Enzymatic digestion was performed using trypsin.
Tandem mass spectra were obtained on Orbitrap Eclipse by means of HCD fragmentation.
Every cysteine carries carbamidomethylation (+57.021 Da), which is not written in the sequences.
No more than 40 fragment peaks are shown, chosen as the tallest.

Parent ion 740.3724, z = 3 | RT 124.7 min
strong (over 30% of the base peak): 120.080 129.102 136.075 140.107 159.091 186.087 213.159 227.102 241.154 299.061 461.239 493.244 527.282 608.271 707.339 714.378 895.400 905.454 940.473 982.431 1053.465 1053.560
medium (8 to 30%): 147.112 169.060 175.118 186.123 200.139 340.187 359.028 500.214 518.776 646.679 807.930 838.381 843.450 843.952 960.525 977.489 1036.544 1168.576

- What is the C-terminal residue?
  Lysine (K).

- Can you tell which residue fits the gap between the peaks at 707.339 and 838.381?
  Subtraction gives 131.042, which matches the residue mass of methionine (M) (131.040).

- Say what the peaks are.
  y1 = 147.112, y4 = 493.244, y5 = 608.271, y6 = 707.339, y7 = 838.381, y8 = 895.400, y9 = 982.431, y10 = 1053.465, b2 = 186.087, b7 = 714.378, b9 = 940.473, b10 = 1053.560, b10(2+) = 527.282, y1-H2O = 129.102, b2-NH3 = 169.060, int. GK = 186.123, int. PE = 227.102, int. IPE = 340.187

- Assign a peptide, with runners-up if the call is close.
  GQTEGKIPELLASGMVDNMTK (prob. 99%)

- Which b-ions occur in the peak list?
  b2, b7, b9 and b10.

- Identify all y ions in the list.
  y1, y4, y5, y6, y7, y8, y9 and y10.

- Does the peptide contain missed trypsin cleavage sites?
  1, on the C-terminal side of K6.